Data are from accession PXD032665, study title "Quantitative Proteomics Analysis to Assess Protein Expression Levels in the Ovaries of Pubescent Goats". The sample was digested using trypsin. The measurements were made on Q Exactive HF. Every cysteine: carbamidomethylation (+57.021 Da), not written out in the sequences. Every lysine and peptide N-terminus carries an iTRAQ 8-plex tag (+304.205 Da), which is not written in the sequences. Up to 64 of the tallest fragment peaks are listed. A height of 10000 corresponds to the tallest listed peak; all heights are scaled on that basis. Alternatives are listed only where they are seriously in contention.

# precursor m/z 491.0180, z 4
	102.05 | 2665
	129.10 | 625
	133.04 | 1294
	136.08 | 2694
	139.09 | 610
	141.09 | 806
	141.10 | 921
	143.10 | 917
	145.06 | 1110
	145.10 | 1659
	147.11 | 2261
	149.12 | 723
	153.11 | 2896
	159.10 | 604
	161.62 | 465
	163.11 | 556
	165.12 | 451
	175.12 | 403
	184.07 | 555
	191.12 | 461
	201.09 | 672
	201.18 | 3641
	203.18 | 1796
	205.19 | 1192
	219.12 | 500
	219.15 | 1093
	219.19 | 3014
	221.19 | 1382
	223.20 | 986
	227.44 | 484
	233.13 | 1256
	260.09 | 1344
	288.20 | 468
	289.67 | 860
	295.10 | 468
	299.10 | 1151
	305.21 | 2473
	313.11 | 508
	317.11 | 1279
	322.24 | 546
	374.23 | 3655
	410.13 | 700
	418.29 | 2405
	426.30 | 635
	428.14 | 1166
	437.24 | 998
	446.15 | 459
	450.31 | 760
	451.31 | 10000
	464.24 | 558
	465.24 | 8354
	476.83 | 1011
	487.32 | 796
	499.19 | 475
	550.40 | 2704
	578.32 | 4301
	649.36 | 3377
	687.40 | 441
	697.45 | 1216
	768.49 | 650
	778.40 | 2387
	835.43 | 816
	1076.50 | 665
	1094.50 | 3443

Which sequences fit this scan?
* CLAEGSGDVAFVK	99%

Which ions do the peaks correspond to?
451.31: y1; 465.24: b1; 578.32: b2; 1094.50: b8; 649.36: b3; 102.05: imm E; 305.21: intact tag; 778.40: b4; 260.09: internal SGD; 133.04: imm C(cam); 317.11: internal GSGD; 697.45: y3; 437.24: a1; 835.43: b5; 1076.50: b8-18; 768.49: y4

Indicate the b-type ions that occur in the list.
b1, b2, b3, b4, b5 and b8.